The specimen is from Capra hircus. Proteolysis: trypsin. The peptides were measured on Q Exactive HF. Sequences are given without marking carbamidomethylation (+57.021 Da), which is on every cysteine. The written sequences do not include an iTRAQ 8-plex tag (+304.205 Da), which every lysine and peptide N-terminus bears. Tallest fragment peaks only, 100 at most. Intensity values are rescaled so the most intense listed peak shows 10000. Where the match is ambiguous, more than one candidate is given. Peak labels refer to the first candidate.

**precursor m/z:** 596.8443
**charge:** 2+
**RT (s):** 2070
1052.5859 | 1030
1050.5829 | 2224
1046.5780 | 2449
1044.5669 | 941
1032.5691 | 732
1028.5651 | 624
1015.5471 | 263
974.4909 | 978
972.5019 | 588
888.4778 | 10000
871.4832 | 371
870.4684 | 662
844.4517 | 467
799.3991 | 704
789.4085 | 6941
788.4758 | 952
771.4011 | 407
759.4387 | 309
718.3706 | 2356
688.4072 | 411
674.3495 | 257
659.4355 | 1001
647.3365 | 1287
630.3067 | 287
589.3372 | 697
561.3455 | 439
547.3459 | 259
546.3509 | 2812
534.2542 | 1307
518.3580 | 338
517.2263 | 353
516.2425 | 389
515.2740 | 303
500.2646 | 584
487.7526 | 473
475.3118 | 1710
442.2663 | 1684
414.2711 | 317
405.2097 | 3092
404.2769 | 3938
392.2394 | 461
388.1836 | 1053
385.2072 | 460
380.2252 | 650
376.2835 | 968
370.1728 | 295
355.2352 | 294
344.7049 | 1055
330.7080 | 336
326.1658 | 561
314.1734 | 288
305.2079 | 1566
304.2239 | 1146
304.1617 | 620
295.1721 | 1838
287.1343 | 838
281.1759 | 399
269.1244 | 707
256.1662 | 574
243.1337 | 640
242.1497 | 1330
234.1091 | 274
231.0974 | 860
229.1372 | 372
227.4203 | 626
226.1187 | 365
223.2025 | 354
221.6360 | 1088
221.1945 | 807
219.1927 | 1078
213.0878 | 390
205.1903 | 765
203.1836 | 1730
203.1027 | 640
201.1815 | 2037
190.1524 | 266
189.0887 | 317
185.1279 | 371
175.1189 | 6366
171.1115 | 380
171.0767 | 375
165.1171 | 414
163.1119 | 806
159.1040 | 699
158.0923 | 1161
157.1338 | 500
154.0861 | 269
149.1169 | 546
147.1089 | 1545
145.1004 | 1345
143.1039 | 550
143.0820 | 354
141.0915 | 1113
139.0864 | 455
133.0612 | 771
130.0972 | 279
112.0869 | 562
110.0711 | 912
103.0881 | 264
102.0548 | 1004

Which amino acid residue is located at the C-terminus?
R = arginine.

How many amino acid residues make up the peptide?
It contains 8 residues.

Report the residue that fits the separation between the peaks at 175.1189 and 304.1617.
The gap amounts to 129.0428; the matching residue is glutamate (E) at residue mass 129.0426.

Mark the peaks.
102.05 = E immonium, 112.09 = R-NH3 immonium, 158.09 = y_1-NH3, 175.12 = y_1, 256.17 = int. AAL, 287.13 = y_2-NH3, 304.16 = y_2, 376.28 = a_1, 385.21 = int. AALE, 388.18 = y_3-NH3, 404.28 = b_1, 405.21 = y_3, 475.31 = b_2, 516.24 = y_4-H2O, 517.23 = y_4-NH3, 518.36 = a_3, 534.25 = y_4, 546.35 = b_3, 630.31 = y_5-NH3, 647.34 = y_5, 659.44 = b_4, 718.37 = y_6, 771.40 = y_7-H2O, 788.48 = b_5, 789.41 = y_7

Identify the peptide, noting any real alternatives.
- VAALETER, probability 99%

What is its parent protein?
Nuclear mitotic apparatus protein 1 (NUMA1, A0A452DV52), residues 435 to 442 (not unique: other genes encoding it, 6).

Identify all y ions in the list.
y1, y2, y3, y4, y5, y6 and y7.